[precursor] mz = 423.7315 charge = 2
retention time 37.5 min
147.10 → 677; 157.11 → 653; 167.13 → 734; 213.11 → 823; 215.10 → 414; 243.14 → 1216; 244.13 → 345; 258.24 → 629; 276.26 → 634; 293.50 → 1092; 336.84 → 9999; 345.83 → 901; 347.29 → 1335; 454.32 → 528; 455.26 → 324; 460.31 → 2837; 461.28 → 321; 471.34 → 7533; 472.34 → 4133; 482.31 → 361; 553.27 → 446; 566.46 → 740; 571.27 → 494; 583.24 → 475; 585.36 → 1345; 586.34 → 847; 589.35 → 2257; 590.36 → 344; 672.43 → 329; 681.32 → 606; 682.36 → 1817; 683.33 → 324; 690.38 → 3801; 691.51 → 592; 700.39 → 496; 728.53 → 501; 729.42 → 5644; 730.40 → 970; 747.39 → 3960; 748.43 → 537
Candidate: VGTELAEK [99%]
Mods: none | Formula: C36H63N9O14 | Calculated monoisotopic mass: 845.4494 Da | Error: -1.2 ppm | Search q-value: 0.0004 | Organism: Bdellovibrio bacteriovorus
What each peak is: y6-H2O++ at 336.84, y7 at 747.39, y6 at 690.38, y4 at 460.31, y5 at 589.35, b7-H2O at 682.36, y3 at 347.29, y6++ at 345.83, y1 at 147.10, b2 at 157.11, y2 at 276.26, y6 isotope at 691.51, y7 isotope at 748.43, b7 at 700.39, b6-H2O at 553.27, b5-H2O at 482.31, y5 isotope at 590.36, b7-H2O isotope at 683.33, y4 isotope at 461.28

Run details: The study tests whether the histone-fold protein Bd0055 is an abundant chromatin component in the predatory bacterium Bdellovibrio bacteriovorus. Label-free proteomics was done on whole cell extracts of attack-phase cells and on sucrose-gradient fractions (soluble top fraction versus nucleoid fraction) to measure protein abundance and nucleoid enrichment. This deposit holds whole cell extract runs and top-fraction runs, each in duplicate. The sample: organism: Bdellovibrio bacteriovorus; material: cells; extract: sucrose gradient top fraction (soluble cytosolic proteins); method: LTQ Orbitrap Velos, CID, 120 min stepped gradient. The protein sample was treated with trypsin for digestion. Fragmentation technique: CID. Fragments were measured at unit resolution, so match them within 0.5 m/z.